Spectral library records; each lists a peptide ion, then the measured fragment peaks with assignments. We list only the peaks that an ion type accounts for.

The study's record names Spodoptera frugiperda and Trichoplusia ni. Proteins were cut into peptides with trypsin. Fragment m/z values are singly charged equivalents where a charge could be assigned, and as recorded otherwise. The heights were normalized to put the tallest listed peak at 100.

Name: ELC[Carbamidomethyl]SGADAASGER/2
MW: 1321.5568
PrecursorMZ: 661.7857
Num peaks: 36
129.066 12 int. GA
133.043 100 Imm-C(cam)
158.093 3 y1-NH3
175.119 26 y1
187.072 3 int. AD
215.139 68 a2
216.098 2 int. SGA
220.075 14 int. C[Carbamidomethyl]S-CO
225.123 20 b2-H2O
230.060 3 int. C[Carbamidomethyl]S-H2O
243.134 12 b2
248.070 11 int. C[Carbamidomethyl]S
274.124 4 int. LC[Carbamidomethyl]
287.081 6 int. C[Carbamidomethyl]SG-H2O
305.092 11 int. C[Carbamidomethyl]SG
331.126 4 int. SGAD
344.157 3 y3-NH3
361.184 11 y3
376.128 3 int. C[Carbamidomethyl]SGA
385.154 29 b3-H2O
403.164 8 b3
431.190 6 y4-NH3
448.215 24 y4
502.225 3 y5-NH3
519.253 27 y5
590.290 65 y6
688.291 3 y7-NH3
705.316 48 y7
776.354 24 y8
815.358 5 y9-H2O
833.375 67 y9
902.395 9 y10-H2O
920.407 84 y10
1062.425 5 y11-H2O
1063.413 5 y11-NH3
1080.438 40 y11
P(correct): 99%

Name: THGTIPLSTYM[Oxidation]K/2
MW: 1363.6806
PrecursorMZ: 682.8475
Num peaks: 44
110.072 24 Imm-H
129.102 16 y1-H2O
130.087 7 y1-NH3
136.076 21 Imm-Y
147.113 11 y1
167.093 28 int. HG-CO
183.149 4 int. IP-CO
195.088 54 int. HG
211.119 14 a2
211.144 4 int. IP
221.104 8 b2-H2O
230.150 12 y2-CH4SO
239.114 100 b2
276.137 4 y2-H2O
278.125 8 b3-H2O
280.166 4 int. PLS-H2O
294.148 20 y2
296.135 22 b3
298.176 6 int. PLS
379.172 20 b4-H2O
393.214 12 y3-CH4SO
397.183 21 b4
409.219 4 int. HGTI
457.213 12 y3
482.272 6 a5
492.257 17 b5-H2O
494.260 7 y4-CH4SO
510.268 15 b5
558.258 6 y4
562.286 6 int. PLSTY
581.295 13 y5-CH4SO
607.320 5 b6
645.296 10 y5
720.402 4 b7
791.430 52 y7-CH4SO
837.419 4 y7-H2O
855.428 30 y7
890.474 7 b9-H2O
904.515 6 y8-CH4SO
1005.559 4 y9-CH4SO
1062.584 28 y10-CH4SO
1126.583 11 y10
1199.644 9 y11-CH4SO
1263.644 5 y11
P(correct): 99%

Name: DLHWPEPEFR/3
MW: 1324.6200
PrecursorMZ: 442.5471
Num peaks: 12
110.072 27 Imm-H
120.081 100 Imm-F
158.092 3 y1-NH3
159.092 4 Imm-W
175.119 13 y1
201.123 9 a2
322.187 14 y2
366.178 12 b3
433.221 3 y3-H2O
451.231 5 y3
548.284 24 y4
552.253 3 b4
P(correct): 99%

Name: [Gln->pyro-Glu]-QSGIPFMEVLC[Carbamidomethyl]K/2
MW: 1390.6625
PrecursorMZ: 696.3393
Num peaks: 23
120.081 100 Imm-F
129.103 26 y1-H2O
130.087 18 y1-NH3
133.043 3 Imm-C(cam)
147.113 34 y1
181.061 6 b2-H2O
199.071 6 b2
289.133 3 y2-H2O
307.144 28 y2
341.182 44 a4
360.159 9 int. MEV
369.175 3 b4
376.168 11 int. PFM
420.228 15 y3
473.242 6 int. MEVL
505.212 36 int. PFME
519.297 13 y4
604.281 25 int. PFMEV
648.339 12 y5
717.365 6 int. PFMEVL
779.379 36 y6
926.443 22 y7
1023.500 58 y8
P(correct): 99%

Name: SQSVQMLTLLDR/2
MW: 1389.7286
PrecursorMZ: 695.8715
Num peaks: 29
158.092 8 y1-NH3
159.113 15 int. SV-CO
169.097 10 int. SV-H2O
175.119 90 y1
187.108 12 int. SV
187.144 12 int. LT-CO
197.128 11 int. LT-H2O
198.088 11 b2-H2O
199.072 21 b2-NH3
215.139 14 int. LT
216.098 100 b2
228.134 15 int. VQ
285.120 66 b3-H2O
286.103 8 b3-NH3
290.146 11 y2
297.155 8 int. QSV-H2O
303.130 28 b3
315.166 12 int. QSV
384.188 12 b4-H2O
403.231 12 y3
516.317 14 y4
617.362 32 y5
730.453 36 y6
861.487 55 y7
972.522 22 y8-NH3
989.545 82 y8
1088.611 32 y9
1158.612 8 y10-NH3
1175.647 82 y10
P(correct): 99%

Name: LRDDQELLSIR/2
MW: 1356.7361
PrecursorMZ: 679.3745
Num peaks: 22
112.087 2 Imm-R-NH3
158.092 5 y1-NH3
175.119 25 y1
253.166 9 b2-NH3
270.192 3 b2
288.203 4 y2
375.236 3 y3
483.257 24 b8-H2O++
488.319 3 y4
500.244 11 b4
601.402 5 y5
858.505 11 y7
870.439 6 b7
955.522 3 y8-H2O
973.531 4 y8
983.517 4 b8
1052.537 4 b9-H2O
1070.549 7 b9
1088.560 8 y9
1155.641 3 a10
1183.635 2 b10
1357.744 100 precursor
P(correct): 99%